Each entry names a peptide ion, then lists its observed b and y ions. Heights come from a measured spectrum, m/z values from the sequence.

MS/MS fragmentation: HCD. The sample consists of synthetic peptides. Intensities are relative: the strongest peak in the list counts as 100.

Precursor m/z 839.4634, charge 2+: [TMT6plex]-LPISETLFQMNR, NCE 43
175.119 41 y1
289.162 10 y2
343.254 100 b1
420.202 10 y3
440.307 11 b2
548.261 11 y4
553.391 14 b3
640.423 8 b4
695.329 12 y5
769.466 14 b5
808.413 10 y6
870.513 20 b6
909.461 19 y7
983.597 8 b7
1038.504 5 y8
1125.536 19 y9
1130.666 3 b8
1238.620 8 y10
1335.673 59 y11

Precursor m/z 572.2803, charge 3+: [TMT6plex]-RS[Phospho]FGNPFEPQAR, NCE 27
175.119 4 y1
236.137 2 y4++
277.138 13 b2++
350.673 2 b3++
379.183 10 b4++
422.719 18 y7++
436.205 100 b5++
471.267 22 y4
484.731 4 b6++
558.265 9 b7++
581.786 1 y10++
600.310 8 y5
622.787 22 b8++
735.342 2 b10++
747.378 3 y6
757.360 1 b4
770.861 2 b11++
844.431 26 y7
871.402 3 b5
958.474 2 y8
1015.496 1 y9
1162.564 2 y10

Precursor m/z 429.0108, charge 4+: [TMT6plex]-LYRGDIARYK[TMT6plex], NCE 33
270.173 5 y2++
331.713 14 b3++
343.254 28 b1
348.224 3 y3++
376.276 79 y1
383.742 17 y4++
392.235 25 b8+++
403.242 4 y8+++
417.737 100 b5++
440.284 76 y5++
446.589 3 b9+++
457.596 8 y9+++
474.279 24 b6++
497.798 16 y6++
506.318 16 b2
509.798 20 b7++
526.309 58 y7++
539.339 33 y2

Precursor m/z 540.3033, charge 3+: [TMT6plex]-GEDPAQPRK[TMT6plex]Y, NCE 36
182.081 3 y1
396.750 3 y4++
416.234 3 b2
531.261 67 b3
539.339 3 y2
540.785 4 b8++
544.824 100 y7++
602.338 2 y8++
628.314 2 b4
699.351 7 b5
792.493 2 y4
827.410 3 b6

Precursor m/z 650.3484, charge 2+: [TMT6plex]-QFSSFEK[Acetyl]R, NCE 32
175.119 60 y1
311.171 2 y4++
345.224 100 y2
358.229 56 b1
474.267 3 y3
505.297 13 b2
592.329 10 b3
621.336 4 y4
679.361 13 b4
708.367 3 y5
795.400 7 y6
826.430 7 b5
942.468 7 y7
955.472 18 b6

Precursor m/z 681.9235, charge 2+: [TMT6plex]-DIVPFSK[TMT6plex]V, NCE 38
345.197 89 b1
403.752 3 y5++
458.281 98 b2
475.344 11 y2
557.350 100 b3
562.376 19 y3
623.384 9 b7++
654.402 3 b4
709.445 8 y4
801.471 5 b5
806.497 99 y5
888.503 3 b6
905.566 16 y6
1018.650 6 y7

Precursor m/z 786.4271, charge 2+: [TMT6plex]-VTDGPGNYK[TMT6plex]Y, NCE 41
329.239 63 b1
430.286 24 b2
539.339 33 y2
545.313 100 b3
602.335 20 b4
695.890 1 b9++
699.387 2 b5
702.402 17 y3
756.409 6 b6
816.445 5 y4
870.452 16 b7
873.467 5 y5
970.520 8 y6
1027.541 26 y7
1033.515 5 b8
1142.568 4 y8
1243.616 5 y9

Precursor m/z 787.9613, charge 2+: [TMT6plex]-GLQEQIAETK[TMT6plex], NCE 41
287.192 69 b1
376.276 45 y1
400.276 60 b2
477.323 52 y2
528.334 65 b3
606.366 26 y3
657.377 70 b4
677.403 47 y4
785.435 100 b5
790.487 19 y5
898.520 32 b6
918.546 9 y6
969.557 22 b7
1047.588 7 y7
1098.599 16 b8
1175.647 3 y8
1199.647 3 b9

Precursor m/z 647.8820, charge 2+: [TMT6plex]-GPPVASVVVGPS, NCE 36
106.050 1 y1
203.103 100 y2
260.124 36 y3
287.192 5 b1
359.193 6 y4
384.244 5 b2
580.366 17 b4
651.403 21 b5
738.435 44 b6
837.503 55 b7
936.572 46 b8
1035.640 18 b9
1092.661 14 b10